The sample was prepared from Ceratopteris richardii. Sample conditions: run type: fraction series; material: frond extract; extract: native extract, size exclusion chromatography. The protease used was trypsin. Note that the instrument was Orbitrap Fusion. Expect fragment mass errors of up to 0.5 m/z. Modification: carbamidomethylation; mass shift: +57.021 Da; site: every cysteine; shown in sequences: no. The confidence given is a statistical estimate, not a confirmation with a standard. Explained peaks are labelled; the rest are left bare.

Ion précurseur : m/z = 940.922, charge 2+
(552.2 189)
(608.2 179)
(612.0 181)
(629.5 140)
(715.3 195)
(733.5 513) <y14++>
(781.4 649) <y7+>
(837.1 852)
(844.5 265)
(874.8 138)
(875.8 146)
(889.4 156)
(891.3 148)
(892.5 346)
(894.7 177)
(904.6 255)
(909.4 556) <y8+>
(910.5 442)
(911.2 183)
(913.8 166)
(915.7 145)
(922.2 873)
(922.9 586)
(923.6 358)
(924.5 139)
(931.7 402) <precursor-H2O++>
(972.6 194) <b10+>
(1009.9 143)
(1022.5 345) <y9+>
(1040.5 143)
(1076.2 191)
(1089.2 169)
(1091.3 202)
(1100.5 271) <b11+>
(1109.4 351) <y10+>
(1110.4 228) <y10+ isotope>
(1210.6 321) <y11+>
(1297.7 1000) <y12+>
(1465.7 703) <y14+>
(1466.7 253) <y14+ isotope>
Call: ATDQPASTSIQSDESSEK, 90%
Modified residues: none | Calculated monoisotopic mass: 1879.8283 Da | Protein's organism: Ceratopteris richardii | Specificity: one end was not made by the enzyme | Residues whose order the peaks leave open: A1-Q4, P5-A6, S12-K18